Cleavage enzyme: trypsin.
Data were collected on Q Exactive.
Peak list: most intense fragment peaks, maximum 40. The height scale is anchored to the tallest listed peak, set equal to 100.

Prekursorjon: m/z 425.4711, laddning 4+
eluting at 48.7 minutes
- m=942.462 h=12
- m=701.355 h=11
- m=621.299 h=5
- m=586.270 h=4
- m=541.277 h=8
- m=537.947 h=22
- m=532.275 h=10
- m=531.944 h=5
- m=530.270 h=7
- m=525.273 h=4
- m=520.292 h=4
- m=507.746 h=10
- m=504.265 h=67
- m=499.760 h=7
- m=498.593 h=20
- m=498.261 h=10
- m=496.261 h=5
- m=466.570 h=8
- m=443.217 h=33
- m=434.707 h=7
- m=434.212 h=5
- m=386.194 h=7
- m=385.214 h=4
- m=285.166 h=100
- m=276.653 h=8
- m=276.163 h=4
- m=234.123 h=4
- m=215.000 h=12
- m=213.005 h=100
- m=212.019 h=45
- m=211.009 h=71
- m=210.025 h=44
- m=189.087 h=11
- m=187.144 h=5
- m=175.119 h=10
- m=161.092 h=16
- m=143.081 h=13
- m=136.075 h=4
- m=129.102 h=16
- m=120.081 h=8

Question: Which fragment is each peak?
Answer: 175.119 y1 +R | 276.163 y2 +T | 285.166 y4 2+ +HR | 386.194 y6 2+ +SD | 443.217 y7 2+ +N | 499.760 y8 2+ +I | 621.299 y10 2+ +DQ | 466.570 y11 3+ +R | 504.265 y12 3+ +L | 537.947 y13 3+ +T | 189.087 b2 +ST | 701.355 b6 | 276.653 y4-NH3 2+ | 434.212 y7-H2O 2+ | 434.707 y7-NH3 2+ | 161.092 a2

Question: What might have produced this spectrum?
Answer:
1. STLRDQINSDHRTR	99%

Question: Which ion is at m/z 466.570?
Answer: At m/z 466.570: y11 3+, corresponding to the last 11 residues (RDQINSDHRTR), charge 3+.